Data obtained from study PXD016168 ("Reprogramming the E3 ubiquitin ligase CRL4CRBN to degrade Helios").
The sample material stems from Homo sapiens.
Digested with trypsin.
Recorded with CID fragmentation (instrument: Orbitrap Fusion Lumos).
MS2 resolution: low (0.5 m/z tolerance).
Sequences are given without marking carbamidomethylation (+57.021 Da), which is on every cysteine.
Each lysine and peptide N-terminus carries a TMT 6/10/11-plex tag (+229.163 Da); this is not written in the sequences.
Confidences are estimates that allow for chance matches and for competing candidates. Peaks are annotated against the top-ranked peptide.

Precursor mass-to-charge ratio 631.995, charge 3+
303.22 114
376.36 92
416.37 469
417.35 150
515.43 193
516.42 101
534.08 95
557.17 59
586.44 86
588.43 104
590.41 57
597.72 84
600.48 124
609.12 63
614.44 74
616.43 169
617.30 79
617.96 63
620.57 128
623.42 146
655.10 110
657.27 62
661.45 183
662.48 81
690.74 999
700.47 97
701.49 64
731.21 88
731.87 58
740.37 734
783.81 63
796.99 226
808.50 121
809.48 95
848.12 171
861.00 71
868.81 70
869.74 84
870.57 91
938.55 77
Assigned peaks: 303.22 (y2 +QR), 416.37 (y3 +L), 515.43 (y4 +V), 586.44 (y5 +A), 700.47 (y6 +N), 590.41 (b3 +M(+15.99)NV), 661.45 (b4 +A), 808.50 (b5 +F), 534.08 (b7^2+ +EE), 597.72 (b8^2+ +Q), 655.10 (b9^2+ +N), 690.74 (b10^2+ +A), 417.35 (y3 isotope), 662.48 (b4 isotope)
Peptide call: M(+15.99)NVAFEEQNAVLQR [very strong, 99%]
Calculated monoisotopic mass: 1892.9617 Da
Bond coverage: 9 of 13
Protein: SWI/SNF-related matrix-associated actin-dependent regulator of chromatin subfamily E member 1-related (HMG20B, Q9P0W2)
Observed mass: 1892.963 Da
Stretches of unproven order: M1-V3, Q13-R14